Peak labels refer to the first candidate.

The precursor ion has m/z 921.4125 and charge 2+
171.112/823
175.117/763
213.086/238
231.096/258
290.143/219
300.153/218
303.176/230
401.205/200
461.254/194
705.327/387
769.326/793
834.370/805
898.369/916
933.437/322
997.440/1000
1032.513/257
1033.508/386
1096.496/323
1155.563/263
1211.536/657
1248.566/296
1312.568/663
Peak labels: 171.112 (b_2), 175.117 (y_1), 213.086 (internal ET-H2O), 231.096 (internal ET), 290.143 (y_2), 300.153 (b_3), 401.205 (b_4), 705.327 (y_6-CH4SO), 769.326 (y_6), 834.370 (y_7-CH4SO), 898.369 (y_7), 933.437 (y_8-CH4SO), 997.440 (y_8), 1096.496 (y_9), 1211.536 (y_10), 1312.568 (y_11)
Ranked matches:
- GLETETDVVEGM[+15.9949]QFDR (confidence 99%)
Modified residues: oxidation on M12; Calculated monoisotopic mass: 1840.8149 Da; Precursor mass error: -2.4 ppm; Share of listed intensity explained: 84%; Bonds covered: 11 of 15; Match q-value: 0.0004; Observed mass: 1840.810 Da

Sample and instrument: Cleaved with trypsin. Measurements were performed with Q Exactive as the instrument.